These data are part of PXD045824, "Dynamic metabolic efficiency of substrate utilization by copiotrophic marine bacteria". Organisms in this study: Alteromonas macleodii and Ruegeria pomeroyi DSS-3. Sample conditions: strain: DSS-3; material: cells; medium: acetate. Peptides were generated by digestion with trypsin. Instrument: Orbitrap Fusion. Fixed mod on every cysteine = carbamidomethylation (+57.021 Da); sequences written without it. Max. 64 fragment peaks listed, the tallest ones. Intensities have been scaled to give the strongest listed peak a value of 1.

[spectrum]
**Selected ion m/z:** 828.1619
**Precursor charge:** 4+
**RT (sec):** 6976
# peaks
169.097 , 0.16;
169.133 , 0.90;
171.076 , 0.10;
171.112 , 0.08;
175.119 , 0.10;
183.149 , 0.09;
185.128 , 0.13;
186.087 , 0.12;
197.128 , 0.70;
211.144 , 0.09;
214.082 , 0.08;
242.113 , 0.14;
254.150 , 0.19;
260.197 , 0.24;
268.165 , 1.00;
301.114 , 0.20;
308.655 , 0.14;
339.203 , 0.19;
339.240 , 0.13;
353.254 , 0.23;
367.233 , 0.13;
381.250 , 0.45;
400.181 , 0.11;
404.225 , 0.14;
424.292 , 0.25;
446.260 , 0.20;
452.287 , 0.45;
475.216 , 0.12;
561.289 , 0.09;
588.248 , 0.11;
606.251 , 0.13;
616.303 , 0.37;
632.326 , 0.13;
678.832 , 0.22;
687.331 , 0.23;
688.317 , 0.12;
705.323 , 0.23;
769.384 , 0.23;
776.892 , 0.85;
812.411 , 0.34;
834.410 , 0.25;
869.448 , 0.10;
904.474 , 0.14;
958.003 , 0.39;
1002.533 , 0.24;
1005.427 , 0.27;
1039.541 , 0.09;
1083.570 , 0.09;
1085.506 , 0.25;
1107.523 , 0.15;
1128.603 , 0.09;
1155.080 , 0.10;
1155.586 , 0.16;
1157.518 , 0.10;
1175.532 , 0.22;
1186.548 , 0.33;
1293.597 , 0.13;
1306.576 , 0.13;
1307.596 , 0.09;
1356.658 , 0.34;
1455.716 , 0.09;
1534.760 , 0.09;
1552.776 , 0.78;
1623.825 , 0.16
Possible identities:
* STASQMVGQDVAMPVALAPVGLTGMQHADGEIK - 99%
PTMs: none
Chemical formula: C140H233N39O47S3
Error: -0.6 ppm
Matched intensity: 74%
Bond coverage: 18 of 32
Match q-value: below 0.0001
Source protein: L-lactate dehydrogenase, putative (SPO0813, Q5LV89)
Order taken from the database: S1-Q5, G8-D10, V11-A12, P14-V15, A16-L17, G21-L22, G24-Q26, G30-E31, I32-K33
Assignments:
internal PVA 268.165
internal PV-CO 169.133
y15^2 776.892
y15 1552.776
internal PV 197.128
internal PVALA 452.287
internal PVAL 381.250
y16^2 812.411
y13 1356.658
y11 1186.548
b10 1005.427
y10 1085.506
y20^2 1002.533
y2 260.197
y7 769.384
b7 705.323
y13^2 678.832
b12 1175.532
internal GQD 301.114
y4 446.260
internal PVG 254.150
y16 1623.825
internal AP 169.097
y18^2 904.474
b3-H2O 242.113
b6 606.251
internal AL 185.128
internal PVGL 367.233
y6 632.326
b13 1306.576
b5 475.216
internal GQ 186.087
internal VGQD 400.181
b6-H2O 588.248
b2-H2O 171.076
b12-H2O 1157.518
y5 561.289
y14 1455.716
y15-H2O 1534.760
internal VA 171.112